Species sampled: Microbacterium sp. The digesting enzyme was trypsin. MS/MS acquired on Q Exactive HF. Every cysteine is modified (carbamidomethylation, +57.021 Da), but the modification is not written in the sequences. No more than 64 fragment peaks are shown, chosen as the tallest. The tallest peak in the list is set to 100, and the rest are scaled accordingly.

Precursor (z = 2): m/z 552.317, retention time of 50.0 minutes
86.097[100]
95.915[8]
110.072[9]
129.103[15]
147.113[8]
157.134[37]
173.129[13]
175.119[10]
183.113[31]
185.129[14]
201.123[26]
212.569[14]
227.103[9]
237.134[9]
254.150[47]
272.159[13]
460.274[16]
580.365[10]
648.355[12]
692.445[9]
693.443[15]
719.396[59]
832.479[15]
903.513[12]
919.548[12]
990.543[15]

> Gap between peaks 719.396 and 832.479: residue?
The residue matching the gap of 113.083 is leucine or isoleucine (L/I), residue mass 113.084.

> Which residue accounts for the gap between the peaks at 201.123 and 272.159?
The difference is 71.036, which corresponds to alanine (A), residue mass 71.037.

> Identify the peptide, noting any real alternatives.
{"LSAIAESATLK": "very strong"}

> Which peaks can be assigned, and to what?
m/z 147.11: y1
m/z 648.36: y6
m/z 719.40: y7
m/z 832.48: y8
m/z 903.51: y9
m/z 990.54: y10
m/z 201.12: b2
m/z 272.16: b3
m/z 129.10: y1-H2O
m/z 183.11: b2-H2O
m/z 254.15: b3-H2O
m/z 173.13: a2
m/z 157.13: internal-AI-CO
m/z 185.13: internal-AI
m/z 86.10: imm L/I

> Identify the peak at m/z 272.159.
The ion at m/z 272.159 is b3, corresponding to the first 3 residues (LSA), charge 1+.

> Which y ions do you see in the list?
y1, y6, y7, y8, y9 and y10.

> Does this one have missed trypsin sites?
Count: 0.

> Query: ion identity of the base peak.
m/z 86.097 = imm L/I; the immonium ion of leucine or isoleucine.